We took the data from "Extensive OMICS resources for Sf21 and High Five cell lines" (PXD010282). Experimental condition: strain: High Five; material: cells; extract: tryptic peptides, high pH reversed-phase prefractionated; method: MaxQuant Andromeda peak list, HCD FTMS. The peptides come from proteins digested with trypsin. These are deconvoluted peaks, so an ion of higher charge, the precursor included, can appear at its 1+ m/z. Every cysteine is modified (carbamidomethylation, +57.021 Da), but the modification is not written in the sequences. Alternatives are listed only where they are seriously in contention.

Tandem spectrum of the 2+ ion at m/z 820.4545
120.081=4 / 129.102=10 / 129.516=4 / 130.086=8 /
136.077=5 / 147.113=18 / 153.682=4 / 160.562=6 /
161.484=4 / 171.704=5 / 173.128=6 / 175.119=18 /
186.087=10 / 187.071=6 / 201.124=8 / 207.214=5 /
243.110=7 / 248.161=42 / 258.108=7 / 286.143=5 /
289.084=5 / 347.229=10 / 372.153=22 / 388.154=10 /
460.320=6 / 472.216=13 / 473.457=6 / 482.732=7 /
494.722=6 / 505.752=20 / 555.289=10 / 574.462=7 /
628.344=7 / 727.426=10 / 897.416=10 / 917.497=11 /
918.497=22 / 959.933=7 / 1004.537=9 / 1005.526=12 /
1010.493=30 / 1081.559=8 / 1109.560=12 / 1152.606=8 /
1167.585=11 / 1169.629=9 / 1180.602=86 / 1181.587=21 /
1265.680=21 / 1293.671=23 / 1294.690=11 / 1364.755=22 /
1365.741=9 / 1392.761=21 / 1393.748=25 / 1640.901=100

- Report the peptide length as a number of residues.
  Its length is 16 residues.

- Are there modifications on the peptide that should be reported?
  None to report.

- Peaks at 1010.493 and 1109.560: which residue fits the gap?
  The residue matching the gap of 99.067 is valine (V), residue mass 99.068.

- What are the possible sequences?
  GEERPPSGSLVALVTK (very strong)

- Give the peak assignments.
  y1 +K at 147.11, y2 +T at 248.16, y3 +V at 347.23, y4 +L at 460.32, y14++ at 727.43, b2 +GE at 187.07, b4 +ER at 472.22, b9 at 897.42, b10 +L at 1010.49, b10++ at 505.75, b11 +V at 1109.56, b11++ at 555.29, b12 +A at 1180.60, b13 +L at 1293.67, b14 +V at 1392.76, y1-H2O at 129.10, y1-NH3 at 130.09, a12 at 1152.61, a13 at 1265.68, a14 at 1364.76, internal-SL-CO at 173.13, internal-SL at 201.12